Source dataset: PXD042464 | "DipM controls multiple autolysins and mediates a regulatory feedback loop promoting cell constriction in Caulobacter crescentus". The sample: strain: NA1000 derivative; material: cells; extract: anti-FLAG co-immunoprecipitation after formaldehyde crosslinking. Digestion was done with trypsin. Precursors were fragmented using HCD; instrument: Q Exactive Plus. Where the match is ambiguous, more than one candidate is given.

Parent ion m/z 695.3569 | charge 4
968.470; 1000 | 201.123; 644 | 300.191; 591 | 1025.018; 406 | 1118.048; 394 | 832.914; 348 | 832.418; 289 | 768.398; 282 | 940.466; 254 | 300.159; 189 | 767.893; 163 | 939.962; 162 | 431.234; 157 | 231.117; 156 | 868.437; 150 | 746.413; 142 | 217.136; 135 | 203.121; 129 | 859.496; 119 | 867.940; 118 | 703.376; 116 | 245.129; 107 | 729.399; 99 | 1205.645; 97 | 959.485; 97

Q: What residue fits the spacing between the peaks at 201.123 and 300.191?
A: Difference 99.068, in line with valine (V) (residue mass 99.068).

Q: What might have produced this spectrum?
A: SIVMIGEIGGSAEEEAAQFLKDEAKR, 0.99

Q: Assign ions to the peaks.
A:
- y18^2+, 968.470
- b2, 201.123
- b3, 300.191
- y19^2+, 1025.018
- y21^2+, 1118.048
- y14^2+ isotope, 832.914
- y14^2+, 832.418
- y13^2+ isotope, 768.398
- y17^2+ isotope, 940.466
- y13^2+, 767.893
- y17^2+, 939.962
- b4, 431.234
- VM internal, 231.117
- y15^2+ isotope, 868.437
- y6, 746.413
- MI-28 internal, 217.136
- VM-28 internal, 203.121
- y7, 859.496
- y15^2+, 867.940
- y12^2+, 703.376
- MI internal, 245.129
- y6-17, 729.399
- y10, 1205.645
- y18-18^2+, 959.485

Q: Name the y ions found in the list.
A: y6, y7, y10, y12, y13, y14, y15, y17, y18, y19 and y21.

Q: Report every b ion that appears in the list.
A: b2, b3 and b4.

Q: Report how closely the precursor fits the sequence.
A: Referenced to the computed m/z of 695.3549, the error is +2.9 ppm.

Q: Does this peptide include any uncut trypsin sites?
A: Count: 2. Location: after K21 and K25.